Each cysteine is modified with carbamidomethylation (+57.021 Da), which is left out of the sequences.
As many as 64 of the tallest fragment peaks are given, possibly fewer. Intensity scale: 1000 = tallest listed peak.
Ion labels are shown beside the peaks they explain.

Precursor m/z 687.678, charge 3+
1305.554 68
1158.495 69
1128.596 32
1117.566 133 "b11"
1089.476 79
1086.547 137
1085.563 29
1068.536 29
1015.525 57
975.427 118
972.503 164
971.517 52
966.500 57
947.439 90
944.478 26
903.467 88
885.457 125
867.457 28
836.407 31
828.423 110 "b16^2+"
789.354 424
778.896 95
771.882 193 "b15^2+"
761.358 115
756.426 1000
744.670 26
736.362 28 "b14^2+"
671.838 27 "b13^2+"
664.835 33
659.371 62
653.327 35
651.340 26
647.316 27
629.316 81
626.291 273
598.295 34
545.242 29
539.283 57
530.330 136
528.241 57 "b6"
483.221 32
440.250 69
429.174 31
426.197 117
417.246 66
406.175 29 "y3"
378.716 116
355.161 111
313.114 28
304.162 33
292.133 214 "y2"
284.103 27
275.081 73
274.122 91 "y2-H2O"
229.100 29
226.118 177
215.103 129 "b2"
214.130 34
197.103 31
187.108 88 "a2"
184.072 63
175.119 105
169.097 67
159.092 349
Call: VDAGNAFKKADPQEAINCL
Confidence: strong, 90%
Modifications: only the fixed ones | Formula: C88H141N25O30S | Theoretical neutral mass: 2059.9997 Da | Intensity explained: 17% | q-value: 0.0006 | Protein: Alpha-soluble NSF attachment protein (Napa, Q9DB05) | Organism: Mus musculus | Order not shown by the fragments: V1-D2, A3-A6, F7-D11, P12-Q13, C18-L19

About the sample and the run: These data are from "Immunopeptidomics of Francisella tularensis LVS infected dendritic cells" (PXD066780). The spectra come from peptides that were not subjected to protease digestion. MS instrument: Q Exactive.